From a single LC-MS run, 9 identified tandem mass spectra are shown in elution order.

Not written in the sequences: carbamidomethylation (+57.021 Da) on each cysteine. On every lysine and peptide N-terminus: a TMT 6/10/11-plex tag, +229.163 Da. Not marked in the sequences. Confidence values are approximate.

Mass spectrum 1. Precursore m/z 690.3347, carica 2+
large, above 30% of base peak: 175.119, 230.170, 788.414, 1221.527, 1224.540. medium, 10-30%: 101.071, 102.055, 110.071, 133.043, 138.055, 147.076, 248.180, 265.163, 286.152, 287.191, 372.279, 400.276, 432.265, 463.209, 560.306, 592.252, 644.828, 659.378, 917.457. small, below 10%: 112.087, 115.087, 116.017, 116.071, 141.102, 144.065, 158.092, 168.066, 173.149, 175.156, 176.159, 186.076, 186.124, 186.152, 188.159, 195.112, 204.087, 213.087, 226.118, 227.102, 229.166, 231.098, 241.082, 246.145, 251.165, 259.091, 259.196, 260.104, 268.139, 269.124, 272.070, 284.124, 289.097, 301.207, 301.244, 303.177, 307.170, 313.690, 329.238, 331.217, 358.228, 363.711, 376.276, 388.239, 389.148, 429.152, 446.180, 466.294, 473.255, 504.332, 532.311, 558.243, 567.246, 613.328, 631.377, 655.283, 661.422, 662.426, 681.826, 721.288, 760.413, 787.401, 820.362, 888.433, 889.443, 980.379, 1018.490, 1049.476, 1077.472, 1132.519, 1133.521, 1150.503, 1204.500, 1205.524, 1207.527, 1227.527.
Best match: GICVEECQR
Certainty: almost certain, 99%
Modified residues: only the fixed ones
Matched intensity: 45%
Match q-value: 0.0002
Order not fixed by the main ion series: none
Ions assigned: 230.170 tag ion; 175.119 y1; 788.414 b5; 560.306 b3; 287.191 b1; 917.457 b6; 133.043 imm(C(cam)); 659.378 b4; 463.209 y3; 400.276 b2; 102.055 imm(E); 101.071 imm(Q); 592.252 y4; 372.279 a2; 286.152 y2-NH3; 158.092 y1-NH3; 980.379 y7; 112.087 imm(R-NH3); 303.177 y2; 631.377 a4; 721.288 y5; 446.180 y3-NH3; 259.196 a1; 532.311 a3; 820.362 y6; 681.826 precursor-NH3 2+; 389.148 int CVE

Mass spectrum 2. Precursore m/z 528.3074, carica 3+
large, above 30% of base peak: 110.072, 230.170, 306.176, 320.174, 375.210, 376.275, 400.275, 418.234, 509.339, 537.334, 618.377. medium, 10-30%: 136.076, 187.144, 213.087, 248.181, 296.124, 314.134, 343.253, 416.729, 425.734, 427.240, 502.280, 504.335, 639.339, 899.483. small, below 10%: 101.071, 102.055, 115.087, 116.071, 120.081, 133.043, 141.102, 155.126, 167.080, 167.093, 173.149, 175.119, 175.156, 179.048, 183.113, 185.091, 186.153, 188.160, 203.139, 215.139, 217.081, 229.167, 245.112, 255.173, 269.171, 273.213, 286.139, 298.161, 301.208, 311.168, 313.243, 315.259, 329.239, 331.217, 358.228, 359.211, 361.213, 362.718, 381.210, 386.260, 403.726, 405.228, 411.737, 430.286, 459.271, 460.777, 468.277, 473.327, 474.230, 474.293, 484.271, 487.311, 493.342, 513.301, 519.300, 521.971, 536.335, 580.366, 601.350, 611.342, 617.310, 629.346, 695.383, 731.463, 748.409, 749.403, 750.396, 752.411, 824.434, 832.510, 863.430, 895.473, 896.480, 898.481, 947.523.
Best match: LGHPDTLNQK isolated at M+2
Certainty: highly likely, 90%
Modified residues: only the fixed ones
Matched intensity: 51%
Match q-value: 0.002
Order not fixed by the main ion series: P4-D5
Ions assigned: 230.170 tag ion; 110.072 imm(H); 537.334 b3; 375.210 b5 2+; 376.275 y1; 400.275 b2; 509.339 a3; 618.377 y3; 416.729 b6-H2O 2+; 504.335 y2; 296.124 int PDT-H2O; 314.134 int PDT; 343.253 b1; 425.734 b6 2+; 269.171 b3 2+; 487.311 y2-NH3; 315.259 a1; 601.350 y3-NH3; 731.463 y4; 832.510 y5; 101.071 imm(Q); 521.971 precursor-NH3 3+

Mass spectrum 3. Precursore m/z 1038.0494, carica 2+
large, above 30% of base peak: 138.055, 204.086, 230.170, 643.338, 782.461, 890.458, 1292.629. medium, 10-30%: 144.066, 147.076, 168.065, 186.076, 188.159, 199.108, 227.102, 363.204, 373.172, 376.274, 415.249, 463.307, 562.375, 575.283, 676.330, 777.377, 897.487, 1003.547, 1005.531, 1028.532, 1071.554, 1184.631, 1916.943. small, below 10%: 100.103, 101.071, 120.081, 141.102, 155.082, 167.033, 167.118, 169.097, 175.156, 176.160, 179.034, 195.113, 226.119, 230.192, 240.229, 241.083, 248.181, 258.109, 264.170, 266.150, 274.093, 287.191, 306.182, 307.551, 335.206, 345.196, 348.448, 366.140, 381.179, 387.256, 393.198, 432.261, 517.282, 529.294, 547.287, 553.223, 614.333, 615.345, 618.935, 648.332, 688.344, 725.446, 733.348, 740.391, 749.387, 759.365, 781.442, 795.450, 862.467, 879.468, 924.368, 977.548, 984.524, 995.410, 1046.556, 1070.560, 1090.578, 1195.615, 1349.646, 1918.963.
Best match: GQCTTLISSN(deam)GYVSK isolated at M+1
Certainty: highly likely, 90%
Modified residues: deamidation on N10
Matched intensity: 45%
Order not fixed by the main ion series: none
Ions assigned: 230.170 tag ion; 782.461 y5; 890.458 b6; 1292.629 b10; 463.307 y2; 1003.547 b7; 376.274 y1; 1071.554 y8; 777.377 b5; 415.249 b2; 676.330 b4; 1184.631 y9; 897.487 y6; 562.375 y3; 575.283 b3; 1028.532 precursor-H2O 2+; 862.467 a6; 287.191 b1; 1090.578 b8; 387.256 a2; 984.524 y7; 547.287 a3; 725.446 y4; 648.332 a4; 101.071 imm(Q); 879.468 y6-H2O; 759.365 b5-H2O; 1349.646 b11

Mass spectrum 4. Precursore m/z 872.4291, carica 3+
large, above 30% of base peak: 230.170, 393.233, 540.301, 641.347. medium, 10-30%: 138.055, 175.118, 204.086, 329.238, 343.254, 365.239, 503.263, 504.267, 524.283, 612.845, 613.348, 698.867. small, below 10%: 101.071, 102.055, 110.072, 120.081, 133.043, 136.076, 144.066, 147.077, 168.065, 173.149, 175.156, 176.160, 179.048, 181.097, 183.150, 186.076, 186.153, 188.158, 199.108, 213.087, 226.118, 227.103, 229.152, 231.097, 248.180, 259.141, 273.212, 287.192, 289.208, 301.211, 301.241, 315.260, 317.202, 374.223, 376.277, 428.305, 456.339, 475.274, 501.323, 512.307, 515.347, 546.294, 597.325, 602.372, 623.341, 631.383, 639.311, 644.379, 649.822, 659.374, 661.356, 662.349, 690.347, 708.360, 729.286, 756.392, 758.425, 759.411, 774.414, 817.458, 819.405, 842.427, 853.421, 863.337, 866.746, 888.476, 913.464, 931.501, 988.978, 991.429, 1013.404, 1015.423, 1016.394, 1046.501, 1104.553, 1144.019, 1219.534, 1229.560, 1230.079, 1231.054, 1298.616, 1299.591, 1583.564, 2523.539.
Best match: VCGLCGNNN(deam)GDLKDDFTTR
Certainty: highly likely, 95%
Modified residues: deamidation on N9
Matched intensity: 36%
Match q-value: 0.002
Order not fixed by the main ion series: C2-G3, G6-N8, G10-D11, L12-D14, F16-T18
Ions assigned: 230.170 tag ion; 329.238 b1; 698.867 y10 2+; 613.348 y8 2+ iso1; 524.283 y4; 612.845 y8 2+; 175.118 y1; 133.043 imm(C(cam)); 301.241 a1; 639.311 y5; 661.356 y9-H2O 2+; 120.081 imm(F); 1219.534 b9; 659.374 b4; 866.746 precursor-NH3 3+; 690.347 y10-NH3 2+; 546.294 b3; 1046.501 b15 2+; 756.392 y11 2+; 631.383 a4; 819.405 b5; 1144.019 y18 2+; 259.141 y2-NH3; 988.978 b14 2+

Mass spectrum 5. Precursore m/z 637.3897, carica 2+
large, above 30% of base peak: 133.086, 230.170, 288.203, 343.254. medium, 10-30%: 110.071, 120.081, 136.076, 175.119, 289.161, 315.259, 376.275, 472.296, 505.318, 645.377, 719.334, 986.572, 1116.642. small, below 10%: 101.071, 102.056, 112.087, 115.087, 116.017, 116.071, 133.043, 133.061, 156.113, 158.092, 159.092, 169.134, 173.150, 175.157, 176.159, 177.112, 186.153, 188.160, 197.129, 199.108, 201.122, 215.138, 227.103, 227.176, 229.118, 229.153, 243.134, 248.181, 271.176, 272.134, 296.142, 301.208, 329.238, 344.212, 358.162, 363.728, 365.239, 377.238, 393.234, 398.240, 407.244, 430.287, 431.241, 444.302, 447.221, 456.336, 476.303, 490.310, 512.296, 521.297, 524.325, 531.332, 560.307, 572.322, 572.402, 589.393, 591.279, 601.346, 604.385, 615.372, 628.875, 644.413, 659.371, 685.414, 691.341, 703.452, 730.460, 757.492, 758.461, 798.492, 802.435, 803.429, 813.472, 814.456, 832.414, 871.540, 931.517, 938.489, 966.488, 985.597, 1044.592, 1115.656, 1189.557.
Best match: ISTNILDLR
Certainty: almost certain, 99%
Modified residues: only the fixed ones
Matched intensity: 45%
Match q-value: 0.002
Order not fixed by the main ion series: none
Ions assigned: 288.203 y2; 230.170 tag ion; 343.254 b1; 175.119 y1; 986.572 b7; 315.259 a1; 645.377 b4; 931.517 y8; 271.176 y2-NH3; 758.461 b5; 430.287 b2; 158.092 y1-NH3; 112.087 imm(R-NH3); 871.540 b6; 531.332 b3; 628.875 precursor-NH3 2+

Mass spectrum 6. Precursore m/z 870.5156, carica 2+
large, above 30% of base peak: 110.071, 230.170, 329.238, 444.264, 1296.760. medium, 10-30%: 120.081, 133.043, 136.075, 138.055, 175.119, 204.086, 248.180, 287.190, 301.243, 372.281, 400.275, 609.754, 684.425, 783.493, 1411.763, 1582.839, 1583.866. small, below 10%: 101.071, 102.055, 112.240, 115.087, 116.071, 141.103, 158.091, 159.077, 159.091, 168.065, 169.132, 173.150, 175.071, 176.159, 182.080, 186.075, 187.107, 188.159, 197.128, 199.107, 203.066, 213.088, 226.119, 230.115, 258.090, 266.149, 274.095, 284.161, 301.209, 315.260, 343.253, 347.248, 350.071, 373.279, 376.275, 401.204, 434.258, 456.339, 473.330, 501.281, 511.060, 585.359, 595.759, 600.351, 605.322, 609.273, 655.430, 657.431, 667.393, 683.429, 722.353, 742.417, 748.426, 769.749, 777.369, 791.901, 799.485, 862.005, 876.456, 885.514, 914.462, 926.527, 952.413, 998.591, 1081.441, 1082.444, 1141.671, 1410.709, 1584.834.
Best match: VN(deam)GVLTALPVSVAGGR
Certainty: almost certain, 99%
Modified residues: deamidation on N2
Matched intensity: 39%
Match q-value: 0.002
Order not fixed by the main ion series: L5-T6, P9-G15
Ions assigned: 230.170 tag ion; 444.264 b2; 1296.760 y14; 329.238 b1; 301.243 a1; 175.119 y1; 1411.763 y15; 742.417 y8; 885.514 b7; 998.591 b8; 284.161 int PVS; 926.527 y10; 600.351 b4; 266.149 int PVS-H2O; 158.091 y1-NH3; 862.005 precursor-NH3 2+; 501.281 b3

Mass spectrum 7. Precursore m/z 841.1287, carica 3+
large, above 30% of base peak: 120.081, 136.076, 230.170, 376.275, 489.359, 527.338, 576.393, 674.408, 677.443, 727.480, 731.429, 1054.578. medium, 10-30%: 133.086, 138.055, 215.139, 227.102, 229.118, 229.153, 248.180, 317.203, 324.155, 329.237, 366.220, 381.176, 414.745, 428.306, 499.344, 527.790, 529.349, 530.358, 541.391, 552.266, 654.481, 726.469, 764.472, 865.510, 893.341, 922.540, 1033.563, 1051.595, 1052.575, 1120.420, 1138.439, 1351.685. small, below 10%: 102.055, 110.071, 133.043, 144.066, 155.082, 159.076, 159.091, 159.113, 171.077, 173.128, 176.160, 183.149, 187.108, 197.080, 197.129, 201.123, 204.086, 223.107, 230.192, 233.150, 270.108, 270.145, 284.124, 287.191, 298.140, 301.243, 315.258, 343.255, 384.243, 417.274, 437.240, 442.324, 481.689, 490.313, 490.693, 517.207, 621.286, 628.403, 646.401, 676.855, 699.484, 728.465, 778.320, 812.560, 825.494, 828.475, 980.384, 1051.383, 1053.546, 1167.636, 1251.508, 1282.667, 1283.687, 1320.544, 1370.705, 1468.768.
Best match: SPIFGPPEIDSVEGTSTSIK isolated at M+2
Certainty: almost certain, 99%
Modified residues: only the fixed ones
Matched intensity: 56%
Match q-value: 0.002
Order not fixed by the main ion series: P7-E8, S11-V12
Ions assigned: 731.429 b5; 230.170 tag ion; 376.275 y1; 527.338 b3; 674.408 b4; 120.081 imm(F); 576.393 y3; 489.359 y2; 1054.578 b8; 677.443 y4; 764.472 y5; 324.155 int PPE; 922.540 y7; 317.203 b1; 1051.595 y8; 227.102 int PE; 499.344 a3; 552.266 int PPEID; 381.176 int GPPE; 229.118 int ID; 865.510 y6; 1033.563 y8-H2O; 159.113 int SV-CO; 828.475 b6; 173.128 int SI-CO; 155.082 int GP; 1282.667 b10; 187.108 int SV; 102.055 imm(E); 201.123 int SI; 1468.768 b12; 437.240 int PPEI; 676.855 y11 2+; 159.076 int GT; 1053.546 y18 2+

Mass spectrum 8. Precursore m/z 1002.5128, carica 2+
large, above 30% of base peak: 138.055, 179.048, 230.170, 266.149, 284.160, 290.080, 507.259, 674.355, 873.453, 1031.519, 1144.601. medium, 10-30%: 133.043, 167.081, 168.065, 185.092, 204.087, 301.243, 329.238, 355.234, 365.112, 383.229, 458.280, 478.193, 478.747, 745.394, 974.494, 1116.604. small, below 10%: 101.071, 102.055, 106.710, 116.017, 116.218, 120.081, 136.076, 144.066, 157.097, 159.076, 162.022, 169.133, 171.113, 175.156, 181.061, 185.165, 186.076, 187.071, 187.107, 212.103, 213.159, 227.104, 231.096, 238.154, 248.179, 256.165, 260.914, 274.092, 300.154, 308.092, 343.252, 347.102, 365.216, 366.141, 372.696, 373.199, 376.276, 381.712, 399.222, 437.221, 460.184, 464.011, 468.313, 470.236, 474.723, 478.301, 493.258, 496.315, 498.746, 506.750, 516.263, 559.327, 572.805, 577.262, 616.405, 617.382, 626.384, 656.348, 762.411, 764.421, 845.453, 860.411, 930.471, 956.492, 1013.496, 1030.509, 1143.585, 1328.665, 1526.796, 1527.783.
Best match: VETDAQTGLPSVVLGEC
Certainty: almost certain, 99%
Modified residues: only the fixed ones
Matched intensity: 69%
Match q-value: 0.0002
Order not fixed by the main ion series: P10-V12
Ions assigned: 1144.601 b9; 179.048 y1; 1031.519 b8; 674.355 b4; 230.170 tag ion; 284.160 int PSV; 266.149 int PSV-H2O; 290.080 y2-H2O; 873.453 b6; 167.081 int PS-H2O; 383.229 int PSVV; 1116.604 a9; 745.394 b5; 185.092 int PS; 478.193 y4; 365.112 y3; 974.494 b7; 329.238 b1; 458.280 b2; 133.043 imm(C(cam)); 301.243 a1; 845.453 a6; 559.327 b3; 1013.496 b8-H2O; 300.154 int LGE; 860.411 y8; 171.113 int GL; 213.159 int VL; 157.097 int PS-CO; 347.102 y3-H2O; 308.092 y2; 101.071 imm(Q); 399.222 int VLGE; 102.055 imm(E); 956.492 b7-H2O; 159.076 int TG; 1030.509 y10; 187.071 int DA; 577.262 y5; 656.348 b4-H2O; 460.184 y4-H2O; 185.165 int VL-CO; 187.107 int SV; 231.096 int ET

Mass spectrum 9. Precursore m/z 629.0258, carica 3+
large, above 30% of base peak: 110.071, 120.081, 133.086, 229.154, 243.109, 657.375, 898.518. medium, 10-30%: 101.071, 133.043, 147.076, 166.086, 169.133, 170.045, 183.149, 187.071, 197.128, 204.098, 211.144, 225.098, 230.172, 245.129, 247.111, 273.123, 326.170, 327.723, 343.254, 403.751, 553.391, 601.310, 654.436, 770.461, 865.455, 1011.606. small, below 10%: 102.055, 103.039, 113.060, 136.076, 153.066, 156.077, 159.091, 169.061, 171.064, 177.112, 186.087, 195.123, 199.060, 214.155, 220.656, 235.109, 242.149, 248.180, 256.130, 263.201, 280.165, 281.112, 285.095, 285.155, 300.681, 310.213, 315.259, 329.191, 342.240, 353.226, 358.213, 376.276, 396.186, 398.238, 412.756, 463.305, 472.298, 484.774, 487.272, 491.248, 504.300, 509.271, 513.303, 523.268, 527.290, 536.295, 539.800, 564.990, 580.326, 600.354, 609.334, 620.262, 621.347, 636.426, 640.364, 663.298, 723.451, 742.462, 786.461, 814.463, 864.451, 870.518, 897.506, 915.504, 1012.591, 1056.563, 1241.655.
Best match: IPITCTASVSLPVIGQ
Certainty: highly likely, 90%
Modified residues: only the fixed ones
Matched intensity: 18%
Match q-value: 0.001
Order not fixed by the main ion series: P2-I3, T6-L11, P12-I14
Ions assigned: 230.172 tag ion; 343.254 b1; 204.098 y2; 147.076 y1; 553.391 b3; 187.071 y2-NH3; 101.071 imm(Q); 654.436 b4; 133.043 imm(C(cam)); 814.463 b5; 513.303 y5; 186.087 y2-H2O; 315.259 a1; 636.426 b4-H2O; 398.238 y4-H2O; 897.506 b6-H2O

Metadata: Species sampled: Equus caballus. The study asks how the salivary proteome of horses changes with acute abdominal disease, to find possible biomarkers. Saliva from diseased horses and healthy horses was labelled with TMT 6-plex and run in multiplexed sets, each containing a pooled internal standard. Recorded for this sample: material: saliva; mixed conditions: acute abdominal disease and healthy horses with pooled internal standard. Digestion of the proteins employed trypsin. Which instrument? Q Exactive Plus.